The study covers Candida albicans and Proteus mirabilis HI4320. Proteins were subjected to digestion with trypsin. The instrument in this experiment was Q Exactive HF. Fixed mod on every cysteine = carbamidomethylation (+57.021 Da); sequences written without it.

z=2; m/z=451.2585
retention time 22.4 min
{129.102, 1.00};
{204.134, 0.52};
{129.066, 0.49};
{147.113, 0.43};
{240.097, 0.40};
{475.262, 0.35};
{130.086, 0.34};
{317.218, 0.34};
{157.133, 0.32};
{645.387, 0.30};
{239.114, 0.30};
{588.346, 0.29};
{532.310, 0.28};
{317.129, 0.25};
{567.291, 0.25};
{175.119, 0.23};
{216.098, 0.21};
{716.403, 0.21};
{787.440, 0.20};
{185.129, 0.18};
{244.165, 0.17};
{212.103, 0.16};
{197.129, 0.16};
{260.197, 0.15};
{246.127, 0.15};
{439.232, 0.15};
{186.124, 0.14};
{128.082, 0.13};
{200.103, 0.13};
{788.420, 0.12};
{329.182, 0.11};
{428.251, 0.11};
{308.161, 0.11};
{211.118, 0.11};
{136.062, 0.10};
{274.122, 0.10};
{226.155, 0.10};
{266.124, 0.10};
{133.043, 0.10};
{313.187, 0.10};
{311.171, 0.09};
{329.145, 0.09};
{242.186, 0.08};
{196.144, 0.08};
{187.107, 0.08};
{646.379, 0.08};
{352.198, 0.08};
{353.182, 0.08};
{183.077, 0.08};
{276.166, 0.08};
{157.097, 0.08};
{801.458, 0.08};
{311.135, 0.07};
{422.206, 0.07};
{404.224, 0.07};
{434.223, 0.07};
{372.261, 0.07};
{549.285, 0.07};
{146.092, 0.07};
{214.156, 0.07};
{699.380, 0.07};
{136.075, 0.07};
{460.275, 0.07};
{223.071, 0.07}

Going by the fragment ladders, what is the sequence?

The neutral mass calculated from the precursor m/z 451.2585 and charge 2+ is 900.502 Da.

y series read C-terminus first; origin at water plus a proton (19.018):
y1 147.113: +128.095 = K
y2 204.134: +57.021 = G
y3 317.218: +113.084 = L/I
y5 532.310: +215.092 = a gap, perhaps N + T, or Q + S
y6 645.387: +113.077 = L/I
MH+ minus the last y ion: 256.12 = a gap consistent with Q + Q

Together the steps give [256.12]L[215.092]LGK, with each open stretch written as its mass. L = Leu or Ile.

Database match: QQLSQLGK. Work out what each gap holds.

Gap 256.12 -> QQ (256.117)
Gap 215.092 -> SQ (215.091)
Peptide mass: 900.503 Da (calculated).

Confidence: 0.99
Interpreted peaks: 147.113 is y1; 204.134 is y2; 317.218 is y3; 532.310 is y5; 645.387 is y6; 129.102 is y1-H2O; 130.086 is y1-NH3; 186.124 is y2-H2O; 187.107 is y2-NH3; 428.251 is y4-NH3; 239.114 is b2-H2O; 240.097 is b2-NH3; 352.198 is b3-H2O; 353.182 is b3-NH3; 439.232 is b4-H2O; 567.291 is b5-H2O; 311.171 is internal QLS-H2O; 329.182 is internal QLS
Likely co-fragmented peptide: IAQLAQTR (2+), giving 175.119 is y1; 185.129 is b2; 276.166 is y2; 313.187 is b3; 404.224 is y3; 475.262 is y4; 588.346 is y5; 716.403 is y6; 787.440 is y7